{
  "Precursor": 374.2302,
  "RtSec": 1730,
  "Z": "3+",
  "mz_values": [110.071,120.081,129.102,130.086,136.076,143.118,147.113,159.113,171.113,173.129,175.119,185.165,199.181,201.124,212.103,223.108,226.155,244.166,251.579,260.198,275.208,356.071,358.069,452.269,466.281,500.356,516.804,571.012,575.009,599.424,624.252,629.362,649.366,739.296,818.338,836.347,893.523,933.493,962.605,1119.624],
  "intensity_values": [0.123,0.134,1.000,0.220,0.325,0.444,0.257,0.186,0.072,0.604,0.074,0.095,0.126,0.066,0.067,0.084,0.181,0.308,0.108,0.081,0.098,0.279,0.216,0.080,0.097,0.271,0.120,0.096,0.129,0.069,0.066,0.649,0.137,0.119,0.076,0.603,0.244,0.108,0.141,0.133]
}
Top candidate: GTYSLVPKKK (confident, 99%)
Modifications: none; Error: +3.2 ppm; Matched intensity: 29%; Organism: Homo sapiens; Neutral mass: 1119.669 Da
Marked peaks: y1 at 147.113, y2 at 275.208, y4 at 500.356, y5 at 599.424, y8 at 962.605, y1-H2O at 129.102, y1-NH3 at 130.086, immonium Y at 136.076

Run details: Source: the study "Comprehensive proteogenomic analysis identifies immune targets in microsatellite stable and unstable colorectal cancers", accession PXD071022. The specimen is from Homo sapiens. Experimental condition: material: primary tumor tissue (colon); clinical group: colorectal adenocarcinoma; extract: HLA class I peptides (W6/32 immunoprecipitation). Data were acquired on peptides that had not been treated with a protease. Acquisition was done on Orbitrap Ascend.